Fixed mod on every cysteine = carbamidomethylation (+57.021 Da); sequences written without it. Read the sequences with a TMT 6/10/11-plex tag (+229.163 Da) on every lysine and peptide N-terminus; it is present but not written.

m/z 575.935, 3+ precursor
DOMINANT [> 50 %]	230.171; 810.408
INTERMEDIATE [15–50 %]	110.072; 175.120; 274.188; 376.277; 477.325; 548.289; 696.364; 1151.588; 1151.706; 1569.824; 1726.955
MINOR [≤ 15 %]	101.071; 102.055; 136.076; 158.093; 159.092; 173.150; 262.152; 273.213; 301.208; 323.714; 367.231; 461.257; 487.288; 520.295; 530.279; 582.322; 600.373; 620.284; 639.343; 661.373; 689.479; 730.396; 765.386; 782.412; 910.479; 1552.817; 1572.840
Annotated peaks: 175.120 (y1+ +R); 274.188 (y2+ +V); 620.284 (y5+ +ACD); 461.257 (b3+ +SSG); 548.289 (b4+ +S); 661.373 (b5+ +L); 158.093 (y1-NH3+); 530.279 (b4-H2O+); 730.396 (b6-H2O+); 520.295 (a4+); 230.171 (tag ion)
Proposed peptides:
- SSGSLSAGDDACDVR, probability 90%
Calculated mass: 1724.7838 Da; Cleavages seen: 6 of 14; Protein: Methionine--tRNA ligase, mitochondrial (MARS2, Q96GW9); Residues: 30-44; Neutral mass: 1724.783 Da; Specificity: one end was not made by the enzyme; Order taken from the database: S1-G3, S6-D10, A11-D13

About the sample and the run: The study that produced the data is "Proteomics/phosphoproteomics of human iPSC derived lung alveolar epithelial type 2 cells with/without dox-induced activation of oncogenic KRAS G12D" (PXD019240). Sample from Homo sapiens. The proteins underwent trypsin digestion. MS used: Q Exactive HF-X. Note that fragments of known charge are reported as if singly charged.